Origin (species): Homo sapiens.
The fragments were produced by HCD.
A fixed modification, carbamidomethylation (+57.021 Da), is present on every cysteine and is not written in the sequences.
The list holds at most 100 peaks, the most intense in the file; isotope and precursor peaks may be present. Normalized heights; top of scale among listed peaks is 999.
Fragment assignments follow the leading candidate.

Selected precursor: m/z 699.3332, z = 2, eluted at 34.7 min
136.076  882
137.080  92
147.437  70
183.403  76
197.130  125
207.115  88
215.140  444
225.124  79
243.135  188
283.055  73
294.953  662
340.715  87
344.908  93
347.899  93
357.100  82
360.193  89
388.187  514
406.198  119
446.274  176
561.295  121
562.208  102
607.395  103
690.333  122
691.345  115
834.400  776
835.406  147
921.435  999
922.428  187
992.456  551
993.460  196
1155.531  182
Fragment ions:
  136.076 immonium Y
  137.080 immonium Y M+1
  215.140 a2
  225.124 b2-H2O
  243.135 b2
  388.187 b3-H2O
  406.198 b3
  446.274 y4
  561.295 y5
  690.333 y6
  834.400 y8
  835.406 y8 M+1
  921.435 y9
  992.456 y10
  993.460 y10 M+1
  1155.531 y11
Assignment: ELYASGSEDGTLR
Estimated probability: 0.99
Could also be: -
Mass error: +3.4 ppm; Explained intensity: 73%; Bond coverage: 7 of 12; Protein: Serine-threonine kinase receptor-associated protein (STRAP, Q9Y3F4); Species: Homo sapiens; Precursor neutral mass: 1396.652 Da; Residues the ladder does not order: E1-L2, G6-S7, G10-R13